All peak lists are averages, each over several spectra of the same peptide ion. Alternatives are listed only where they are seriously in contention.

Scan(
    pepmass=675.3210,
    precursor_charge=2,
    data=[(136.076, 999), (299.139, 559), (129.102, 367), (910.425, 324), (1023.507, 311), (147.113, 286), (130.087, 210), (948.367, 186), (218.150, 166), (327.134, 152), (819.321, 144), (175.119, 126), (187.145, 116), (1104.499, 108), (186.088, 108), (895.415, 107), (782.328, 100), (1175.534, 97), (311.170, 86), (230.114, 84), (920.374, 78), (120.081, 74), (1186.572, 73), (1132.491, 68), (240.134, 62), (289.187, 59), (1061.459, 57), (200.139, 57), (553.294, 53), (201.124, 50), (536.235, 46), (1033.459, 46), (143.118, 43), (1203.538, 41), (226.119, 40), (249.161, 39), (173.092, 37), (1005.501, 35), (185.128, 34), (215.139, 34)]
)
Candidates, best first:
1. YYLGNADEIAAK and a sodium ion in place of a proton (+21.982 Da), position not fixed by the fragments [99%]
Protein match: 2,3-bisphosphoglycerate-dependent phosphoglycerate mutase (gpmA, P62707)
Location: 228-239
Peaks accounted for:
ion	m/z
y(1)-H2O	129.10
y(1)-NH3	130.09
Y immonium	136.08
y(1)	147.11
int(IA)	185.13
int(NA)	186.09
y(2)-H2O	200.14
y(2)-NH3	201.12
y(2)	218.15
y(3)	289.19
a(2)	299.14
b(2)	327.13
y(5)	553.29
y(9)	910.43
a(8)	920.37
b(8)	948.37
y(10)-H2O	1005.50
y(10)	1023.51
a(9)	1033.46
b(9)	1061.46
a(10)	1104.50
b(10)	1132.49
a(11)	1175.53
y(11)	1186.57
b(11)	1203.54

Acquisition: The sample was taken from Escherichia coli. Fragmented by HCD.